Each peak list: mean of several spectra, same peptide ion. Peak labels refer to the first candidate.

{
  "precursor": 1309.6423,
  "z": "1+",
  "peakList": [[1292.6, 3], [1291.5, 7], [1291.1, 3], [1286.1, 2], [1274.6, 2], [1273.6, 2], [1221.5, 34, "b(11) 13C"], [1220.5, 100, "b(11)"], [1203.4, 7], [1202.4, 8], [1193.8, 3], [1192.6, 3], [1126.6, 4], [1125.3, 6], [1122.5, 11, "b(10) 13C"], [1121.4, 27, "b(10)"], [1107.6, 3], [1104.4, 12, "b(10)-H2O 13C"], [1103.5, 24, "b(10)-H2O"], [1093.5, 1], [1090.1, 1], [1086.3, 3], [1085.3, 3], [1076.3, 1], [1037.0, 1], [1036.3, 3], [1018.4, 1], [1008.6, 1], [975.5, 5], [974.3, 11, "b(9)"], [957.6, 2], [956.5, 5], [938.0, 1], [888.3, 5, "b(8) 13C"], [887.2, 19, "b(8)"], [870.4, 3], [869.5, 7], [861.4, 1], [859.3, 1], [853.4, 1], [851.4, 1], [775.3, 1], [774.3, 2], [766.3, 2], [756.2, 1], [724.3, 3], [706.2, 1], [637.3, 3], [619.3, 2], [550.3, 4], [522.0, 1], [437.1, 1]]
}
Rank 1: IAHDISSYSFVA 0.99
Modified residues: none; Calculated monoisotopic mass: 1308.6350 Da; Share of listed intensity explained: 67%; Bond coverage: 4 of 11; Taxon: Escherichia coli

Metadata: The sample was sourced from Escherichia coli. The experiment used CID for fragmentation. Fragment m/z values are accurate only to about 0.5.